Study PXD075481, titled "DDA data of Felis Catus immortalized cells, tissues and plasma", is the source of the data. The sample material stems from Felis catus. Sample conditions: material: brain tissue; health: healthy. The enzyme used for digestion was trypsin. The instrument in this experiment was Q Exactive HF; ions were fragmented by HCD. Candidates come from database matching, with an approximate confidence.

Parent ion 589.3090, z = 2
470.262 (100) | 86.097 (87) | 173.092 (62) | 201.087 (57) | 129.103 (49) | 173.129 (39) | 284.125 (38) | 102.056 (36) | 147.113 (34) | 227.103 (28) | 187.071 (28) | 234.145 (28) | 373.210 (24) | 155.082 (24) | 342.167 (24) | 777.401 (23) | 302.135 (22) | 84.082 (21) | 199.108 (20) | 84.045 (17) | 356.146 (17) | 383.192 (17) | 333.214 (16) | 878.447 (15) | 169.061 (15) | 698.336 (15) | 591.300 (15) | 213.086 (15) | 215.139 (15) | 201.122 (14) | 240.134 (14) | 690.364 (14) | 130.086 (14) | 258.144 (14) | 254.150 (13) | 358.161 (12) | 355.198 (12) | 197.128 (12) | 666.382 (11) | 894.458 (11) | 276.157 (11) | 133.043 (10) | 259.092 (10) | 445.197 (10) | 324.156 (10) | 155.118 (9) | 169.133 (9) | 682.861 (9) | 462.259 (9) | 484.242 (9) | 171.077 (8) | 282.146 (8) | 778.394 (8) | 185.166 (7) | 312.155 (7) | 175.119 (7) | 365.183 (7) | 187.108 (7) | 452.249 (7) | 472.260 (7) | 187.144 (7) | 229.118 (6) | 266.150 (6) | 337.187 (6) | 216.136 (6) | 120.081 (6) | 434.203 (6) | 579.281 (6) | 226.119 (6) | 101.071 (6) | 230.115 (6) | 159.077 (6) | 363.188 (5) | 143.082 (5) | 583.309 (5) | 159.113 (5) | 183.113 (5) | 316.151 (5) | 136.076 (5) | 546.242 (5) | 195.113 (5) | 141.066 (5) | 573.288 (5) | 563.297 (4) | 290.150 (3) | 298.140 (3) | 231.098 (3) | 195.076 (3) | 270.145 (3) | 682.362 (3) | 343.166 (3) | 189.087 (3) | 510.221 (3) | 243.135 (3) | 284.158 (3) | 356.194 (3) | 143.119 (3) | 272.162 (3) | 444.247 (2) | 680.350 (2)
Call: EGLTSVEEVSK
Chance of being right: 99%
Modified residues: none; Theoretical neutral mass: 1176.5874 Da; Error: +13.6 ppm; Share of listed intensity explained: 37%; Bonds covered: 9 of 10; Protein: Plectin (PYGM, A0ABI7VTX6); Residues the ladder does not order: E1-G2
Fragment ions:
Imm-E-H2O	84.045
Imm-K-NH3	84.082
Imm-L/I	86.097
a1	102.056
y1-H2O	129.103
y1-NH3	130.086
y1	147.113
a2	159.077
b2-H2O	169.061
b2	187.071
y2-H2O	216.136
y2	234.145
a3	272.162
b3-H2O	282.146
SVE-H2O internal	298.140
SVE internal	316.151
y3	333.214
VEE internal	358.161
b4-H2O	383.192
y4-H2O	444.247
SVEE internal	445.197
y4	462.259
y5-H2O	573.288
y5	591.300
y6	690.364
b7-H2O	698.336
y7	777.401
y8	878.447
Likely co-fragmented peptide: AETVPEEKVDPVPPEK (3+, m/z 588.64): b2 201.087, y2 276.157, b3 302.135, y3 373.210, y4 470.262, y6 666.382